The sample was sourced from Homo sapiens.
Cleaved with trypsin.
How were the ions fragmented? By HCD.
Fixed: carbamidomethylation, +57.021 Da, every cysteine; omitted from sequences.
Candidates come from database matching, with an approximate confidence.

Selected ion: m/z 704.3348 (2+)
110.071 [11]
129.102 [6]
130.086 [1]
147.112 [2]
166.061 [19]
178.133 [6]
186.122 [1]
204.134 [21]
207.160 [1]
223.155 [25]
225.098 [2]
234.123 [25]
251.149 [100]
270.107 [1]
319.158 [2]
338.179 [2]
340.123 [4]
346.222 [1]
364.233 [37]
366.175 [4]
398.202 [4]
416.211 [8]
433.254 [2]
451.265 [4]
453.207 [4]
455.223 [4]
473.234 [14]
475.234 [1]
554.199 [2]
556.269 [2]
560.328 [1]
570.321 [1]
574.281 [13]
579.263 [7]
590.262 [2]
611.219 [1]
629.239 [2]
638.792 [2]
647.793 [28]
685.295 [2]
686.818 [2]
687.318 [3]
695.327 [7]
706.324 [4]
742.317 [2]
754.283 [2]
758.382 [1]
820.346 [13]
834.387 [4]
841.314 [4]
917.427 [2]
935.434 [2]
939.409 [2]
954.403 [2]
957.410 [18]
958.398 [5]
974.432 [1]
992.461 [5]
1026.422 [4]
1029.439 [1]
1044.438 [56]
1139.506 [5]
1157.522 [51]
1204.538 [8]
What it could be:
1. LHISHDMTGPDGK | very strong
Modified residues: none | Elemental formula: C59H94N18O20S | Calculated monoisotopic mass: 1406.6612 Da | Cleavages seen: 11 of 12
Fragment annotation:
imm. H: 110.071
y1-H2O: 129.102
y1-NH3: 130.086
y1: 147.112
y2-H2O: 186.122
y2: 204.134
a2: 223.155
internal SH: 225.098
b2: 251.149
internal GPD: 270.107
y3: 319.158
internal HIS: 338.179
internal SHD: 340.123
b3-H2O: 346.222
b3: 364.233
y4-H2O: 398.202
y4: 416.211
b4-H2O: 433.254
b4: 451.265
internal ISHD: 453.207
y5-H2O: 455.223
y5: 473.234
y6-H2O: 556.269
y6: 574.281
y11(2+): 579.263
y12-H2O(2+): 638.792
y12(2+): 647.793
parent-H2O(2+): 695.327
y8: 820.346
b7: 834.387
b8-H2O: 917.427
b8: 935.434
y9: 957.410
b9: 992.461
y10-H2O: 1026.422
y10: 1044.438
y11-H2O: 1139.506
y11: 1157.522
b11: 1204.538